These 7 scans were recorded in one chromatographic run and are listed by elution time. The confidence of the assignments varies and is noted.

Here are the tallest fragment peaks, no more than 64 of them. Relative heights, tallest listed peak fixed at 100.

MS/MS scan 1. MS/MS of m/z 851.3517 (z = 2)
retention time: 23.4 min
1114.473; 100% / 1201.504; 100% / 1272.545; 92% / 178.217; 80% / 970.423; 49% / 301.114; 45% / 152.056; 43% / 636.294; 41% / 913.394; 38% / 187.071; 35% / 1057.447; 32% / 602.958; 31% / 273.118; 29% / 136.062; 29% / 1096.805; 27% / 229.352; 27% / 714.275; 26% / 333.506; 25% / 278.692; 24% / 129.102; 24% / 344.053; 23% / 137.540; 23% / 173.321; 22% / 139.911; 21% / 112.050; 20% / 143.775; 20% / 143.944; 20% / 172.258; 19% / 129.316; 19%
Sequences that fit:
#1 GGGEEASGSGGGYGGGSGKSS - fairly high
Elemental formula: C65H100N22O32; Matched intensity: 54%; Source protein: Keratin, type I cytoskeletal 9 (KRT9, P35527); Species: Homo sapiens
Fragment ions:
- internal GE, 187.071
- a4, 273.118
- b4, 301.114
- y8, 636.294
- b9-H2O, 714.275
- y11, 913.394
- y12, 970.423
- y13, 1057.447
- y14, 1114.473
- y15, 1201.504
- y16, 1272.545

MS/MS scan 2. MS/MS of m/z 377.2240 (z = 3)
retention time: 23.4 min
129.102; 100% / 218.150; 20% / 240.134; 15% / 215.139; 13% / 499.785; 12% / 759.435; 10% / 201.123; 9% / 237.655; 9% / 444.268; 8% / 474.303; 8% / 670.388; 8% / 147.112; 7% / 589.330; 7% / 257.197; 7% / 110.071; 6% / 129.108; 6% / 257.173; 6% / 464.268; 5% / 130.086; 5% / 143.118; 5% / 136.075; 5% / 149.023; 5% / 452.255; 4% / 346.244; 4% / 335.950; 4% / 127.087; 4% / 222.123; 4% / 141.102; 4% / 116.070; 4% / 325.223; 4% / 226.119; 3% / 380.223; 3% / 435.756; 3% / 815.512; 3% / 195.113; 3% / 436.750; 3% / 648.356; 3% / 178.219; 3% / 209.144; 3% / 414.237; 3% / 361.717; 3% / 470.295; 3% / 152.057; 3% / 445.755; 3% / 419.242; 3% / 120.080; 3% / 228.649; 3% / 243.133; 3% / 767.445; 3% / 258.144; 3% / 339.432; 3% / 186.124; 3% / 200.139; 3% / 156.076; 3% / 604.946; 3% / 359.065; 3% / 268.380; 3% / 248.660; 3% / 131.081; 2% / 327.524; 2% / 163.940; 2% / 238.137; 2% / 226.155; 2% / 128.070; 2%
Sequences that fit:
#1 LEKGLDGAKKA - high
Elemental formula: C49H88N14O16; Matched intensity: 29%; Source protein: Dermcidin (DCD, P81605); Species: Homo sapiens
Fragment ions:
- y2-H2O, 200.139
- y2-NH3, 201.123
- y4^2, 209.144
- a2, 215.139
- y2, 218.150
- y5^2, 237.655
- b2, 243.133
- y3, 346.244
- y8^2, 380.223
- internal KGLD, 414.237
- y9-NH3^2, 435.756
- y9^2, 444.268
- y5, 474.303
- y10-H2O^2, 499.785
- y6, 589.330
- y8, 759.435

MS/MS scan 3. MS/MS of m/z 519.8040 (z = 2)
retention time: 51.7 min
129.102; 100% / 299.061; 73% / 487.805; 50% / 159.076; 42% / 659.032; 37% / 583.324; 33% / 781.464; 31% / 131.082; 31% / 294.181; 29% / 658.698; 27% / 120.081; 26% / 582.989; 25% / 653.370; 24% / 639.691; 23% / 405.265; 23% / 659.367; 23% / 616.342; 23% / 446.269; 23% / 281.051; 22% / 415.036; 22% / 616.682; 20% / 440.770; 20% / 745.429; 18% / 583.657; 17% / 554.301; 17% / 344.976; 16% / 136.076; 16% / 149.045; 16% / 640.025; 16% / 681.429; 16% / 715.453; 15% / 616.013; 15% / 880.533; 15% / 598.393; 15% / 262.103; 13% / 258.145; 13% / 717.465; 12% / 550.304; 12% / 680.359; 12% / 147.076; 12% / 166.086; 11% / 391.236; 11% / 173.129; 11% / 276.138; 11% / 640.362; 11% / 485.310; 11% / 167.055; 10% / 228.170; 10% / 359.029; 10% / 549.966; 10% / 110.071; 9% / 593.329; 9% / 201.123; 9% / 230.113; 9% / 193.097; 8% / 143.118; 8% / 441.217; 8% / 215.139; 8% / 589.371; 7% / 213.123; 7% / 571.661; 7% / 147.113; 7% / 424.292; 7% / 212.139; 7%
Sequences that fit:
#1 SAVKVLM(+15.99)KF - high
Elemental formula: C48H83N11O12S; Matched intensity: 34%
Fragment ions:
- imm(F), 120.081
- a2, 131.082
- b2, 159.076
- y1, 166.086
- b3, 258.145
- y2, 294.181
- y6^2, 391.236
- y7^2, 440.770
- y3, 441.217
- b5, 485.310
- prec-CH4SO^2, 487.805
- y4, 554.301
- y5-CH4SO, 589.371
- b6, 598.393
- y5, 653.370
- b7-CH4SO, 681.429
- y6-CH4SO, 717.465
- b7, 745.429
- y6, 781.464
- y7, 880.533

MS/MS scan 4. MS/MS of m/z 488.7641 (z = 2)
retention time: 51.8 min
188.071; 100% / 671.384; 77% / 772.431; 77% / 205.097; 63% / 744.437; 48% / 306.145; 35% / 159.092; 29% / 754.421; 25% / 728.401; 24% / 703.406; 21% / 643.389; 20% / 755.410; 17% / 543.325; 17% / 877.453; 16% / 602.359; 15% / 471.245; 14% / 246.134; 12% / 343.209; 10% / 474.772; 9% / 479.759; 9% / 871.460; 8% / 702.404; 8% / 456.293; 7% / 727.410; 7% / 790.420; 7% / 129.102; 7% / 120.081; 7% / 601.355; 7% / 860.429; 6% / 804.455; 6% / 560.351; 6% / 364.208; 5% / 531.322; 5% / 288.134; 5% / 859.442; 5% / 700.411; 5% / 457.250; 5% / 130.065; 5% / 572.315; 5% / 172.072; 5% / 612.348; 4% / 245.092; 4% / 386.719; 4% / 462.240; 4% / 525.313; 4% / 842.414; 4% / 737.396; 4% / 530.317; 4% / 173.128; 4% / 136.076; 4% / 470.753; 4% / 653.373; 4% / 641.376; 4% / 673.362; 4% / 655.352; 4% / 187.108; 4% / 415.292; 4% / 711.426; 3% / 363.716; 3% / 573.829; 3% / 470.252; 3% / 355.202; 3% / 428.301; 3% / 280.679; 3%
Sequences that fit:
#1 VSRLSQTW - high
Elemental formula: C43H69N13O13; Matched intensity: 58%; Source protein: Rap guanine nucleotide exchange factor 5 (RAPGEF5, Q92565); Species: Homo sapiens
Fragment ions:
- imm(W), 159.092
- b2, 187.108
- y1, 205.097
- y2-H2O, 288.134
- y2, 306.145
- b3, 343.209
- b7^2, 386.719
- a4, 428.301
- b4, 456.293
- prec-H2O^2, 479.759
- b5-H2O, 525.313
- b5, 543.325
- a6, 643.389
- b6-H2O, 653.373
- b6, 671.384
- a7, 744.437
- b7-H2O, 754.421
- b7-NH3, 755.410
- b7, 772.431
- y6, 790.420
- y7-H2O, 859.442
- y7-NH3, 860.429
- y7, 877.453

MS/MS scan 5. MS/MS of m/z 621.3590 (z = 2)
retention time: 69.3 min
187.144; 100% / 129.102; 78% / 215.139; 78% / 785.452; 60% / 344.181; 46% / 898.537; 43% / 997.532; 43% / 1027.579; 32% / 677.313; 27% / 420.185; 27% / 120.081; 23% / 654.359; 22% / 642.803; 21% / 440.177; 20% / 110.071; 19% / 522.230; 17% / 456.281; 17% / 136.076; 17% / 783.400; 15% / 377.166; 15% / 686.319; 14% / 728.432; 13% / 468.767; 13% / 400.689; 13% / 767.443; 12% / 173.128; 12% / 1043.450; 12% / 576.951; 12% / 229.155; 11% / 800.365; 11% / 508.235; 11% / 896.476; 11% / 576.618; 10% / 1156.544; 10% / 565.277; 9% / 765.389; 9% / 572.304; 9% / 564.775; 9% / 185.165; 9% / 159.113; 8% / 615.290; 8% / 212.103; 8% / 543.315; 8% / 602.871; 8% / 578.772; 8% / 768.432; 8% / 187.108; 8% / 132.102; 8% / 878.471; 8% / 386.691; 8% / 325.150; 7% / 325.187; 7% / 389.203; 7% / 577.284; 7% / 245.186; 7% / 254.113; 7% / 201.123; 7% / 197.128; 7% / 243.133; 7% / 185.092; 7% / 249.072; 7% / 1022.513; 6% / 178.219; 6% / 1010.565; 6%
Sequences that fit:
#1 TLELGGKSPNII - high
Elemental formula: C55H96N14O18; Matched intensity: 46%
Fragment ions:
- y1, 132.102
- internal SP, 185.092
- a2, 187.144
- b2-H2O, 197.128
- internal PN, 212.103
- b2, 215.139
- internal LE, 243.133
- y2, 245.186
- internal PNI, 325.187
- b3, 344.181
- y4, 456.281
- y5, 543.315
- y7, 728.432
- y8-H2O, 767.443
- b8-H2O, 768.432
- y8, 785.452
- y9, 898.537
- b10, 997.532
- y10, 1027.579

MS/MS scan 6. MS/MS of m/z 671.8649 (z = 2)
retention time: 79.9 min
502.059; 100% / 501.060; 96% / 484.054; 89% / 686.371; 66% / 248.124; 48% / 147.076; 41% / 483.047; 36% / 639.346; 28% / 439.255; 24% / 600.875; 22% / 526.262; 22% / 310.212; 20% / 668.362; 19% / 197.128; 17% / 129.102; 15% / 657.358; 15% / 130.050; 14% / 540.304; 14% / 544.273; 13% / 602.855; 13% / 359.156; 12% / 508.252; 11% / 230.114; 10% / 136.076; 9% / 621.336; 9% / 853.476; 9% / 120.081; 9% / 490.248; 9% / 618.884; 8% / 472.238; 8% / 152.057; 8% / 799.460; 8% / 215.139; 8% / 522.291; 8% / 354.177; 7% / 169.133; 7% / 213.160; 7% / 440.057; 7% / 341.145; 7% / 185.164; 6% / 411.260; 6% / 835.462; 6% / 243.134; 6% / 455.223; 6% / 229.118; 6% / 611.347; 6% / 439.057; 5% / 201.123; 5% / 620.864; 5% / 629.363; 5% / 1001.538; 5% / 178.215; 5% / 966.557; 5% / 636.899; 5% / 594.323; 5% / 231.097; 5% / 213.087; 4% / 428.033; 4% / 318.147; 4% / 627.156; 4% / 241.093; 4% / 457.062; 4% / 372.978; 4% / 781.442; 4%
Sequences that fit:
#1 GGGSLTALPVIETQ - fairly high
Elemental formula: C58H99N15O21; Matched intensity: 42%; Source protein: ATP synthase F(1) complex subunit alpha, mitochondrial (ATP5F1A, P25705); Species: Homo sapiens
Fragment ions:
- y1-NH3, 130.050
- y1, 147.076
- y2-H2O, 230.114
- y2-NH3, 231.097
- b4-H2O, 241.093
- y2, 248.124
- internal LPV, 310.212
- b5-H2O, 354.177
- y3-H2O, 359.156
- internal PVIE, 439.255
- b6-H2O, 455.223
- y4-H2O, 472.238
- y4, 490.248
- b7-H2O, 526.262
- internal PVIET, 540.304
- b7, 544.273
- a8, 629.363
- b8-H2O, 639.346
- b8, 657.358
- y6-H2O, 668.362
- y6, 686.371
- y7-H2O, 781.442
- y7, 799.460
- b10-H2O, 835.462
- b10, 853.476
- b11, 966.557

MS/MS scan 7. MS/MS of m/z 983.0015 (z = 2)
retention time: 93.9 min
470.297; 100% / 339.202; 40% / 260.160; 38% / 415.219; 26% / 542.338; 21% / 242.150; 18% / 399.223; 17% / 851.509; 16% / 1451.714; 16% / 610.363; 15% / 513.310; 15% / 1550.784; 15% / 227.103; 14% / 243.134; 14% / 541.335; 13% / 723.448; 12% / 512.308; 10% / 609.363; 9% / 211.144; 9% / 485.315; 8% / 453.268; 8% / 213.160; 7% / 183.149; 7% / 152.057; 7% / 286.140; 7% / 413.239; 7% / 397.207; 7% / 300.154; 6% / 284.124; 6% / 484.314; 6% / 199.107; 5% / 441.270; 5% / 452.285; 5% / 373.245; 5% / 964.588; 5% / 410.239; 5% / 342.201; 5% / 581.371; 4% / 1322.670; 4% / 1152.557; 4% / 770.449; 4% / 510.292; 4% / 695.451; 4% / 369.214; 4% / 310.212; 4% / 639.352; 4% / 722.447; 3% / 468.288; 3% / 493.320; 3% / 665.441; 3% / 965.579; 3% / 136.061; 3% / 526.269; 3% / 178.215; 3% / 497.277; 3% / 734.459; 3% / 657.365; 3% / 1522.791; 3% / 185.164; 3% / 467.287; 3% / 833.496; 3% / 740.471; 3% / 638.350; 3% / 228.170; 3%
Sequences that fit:
#1 LWDGELLTHSGLEVPEGL - low
Fragment ions:
- y3-H2O, 300.154
- y4-H2O, 397.207
- y4, 415.219
- b10, 1152.557
- b12, 1322.670
- b13, 1451.714
- a14, 1522.791
- b14, 1550.784

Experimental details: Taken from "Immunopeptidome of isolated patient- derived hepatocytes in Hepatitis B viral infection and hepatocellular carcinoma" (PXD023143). Origin (species): Homo sapiens. Conditions of this sample: extract: HLA-I bound peptides (immunoprecipitation). Proteolytic digestion was not part of the sample preparation. The peptide ions were fragmented by HCD; the mass spectrometer was Orbitrap Fusion Lumos.